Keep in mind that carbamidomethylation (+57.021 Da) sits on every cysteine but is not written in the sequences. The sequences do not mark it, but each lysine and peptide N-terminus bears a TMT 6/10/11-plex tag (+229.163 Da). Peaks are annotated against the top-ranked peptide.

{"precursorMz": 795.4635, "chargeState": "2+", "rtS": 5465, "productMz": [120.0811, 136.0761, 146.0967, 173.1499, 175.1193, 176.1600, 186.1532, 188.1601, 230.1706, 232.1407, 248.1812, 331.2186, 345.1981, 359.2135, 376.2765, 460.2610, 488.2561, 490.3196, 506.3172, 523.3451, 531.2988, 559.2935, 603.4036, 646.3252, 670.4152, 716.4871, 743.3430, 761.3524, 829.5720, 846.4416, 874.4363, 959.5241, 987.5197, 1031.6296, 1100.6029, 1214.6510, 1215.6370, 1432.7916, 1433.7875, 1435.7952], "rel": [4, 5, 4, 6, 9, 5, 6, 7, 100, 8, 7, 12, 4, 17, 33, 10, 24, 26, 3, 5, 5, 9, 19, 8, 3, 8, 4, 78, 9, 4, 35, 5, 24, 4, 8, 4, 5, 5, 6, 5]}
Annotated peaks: y1 376.2765, y2 490.3196, y3 603.4036, y4 716.4871, y5 829.5720, y7 1031.6296, b1 359.2135, b2 488.2561, b3 559.2935, b4 646.3252, b5 761.3524, b6 874.4363, b7 987.5197, b8 1100.6029, b9 1214.6510, b5-H2O 743.3430, a1 331.2186, a2 460.2610, a3 531.2988, a6 846.4416, a7 959.5241, intact tag 230.1706
Candidate peptides:
* EEASDLLLNK (99%)
Mods: only the fixed ones; Calculated mass: 1588.9078 Da; Cleavages seen: 9 of 9; From protein: Unconventional myosin-Ie (Myo1e, E9Q634); Order not shown by the fragments: none

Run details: In terms of species, the sample is from Mus musculus. Conditions of this sample: material: spinal cord, Triton X-100 insoluble fraction; extract: 0.5% Triton X-100 insoluble fraction. The protein sample was treated with trypsin for digestion. Analysis was carried out on Orbitrap Fusion Lumos.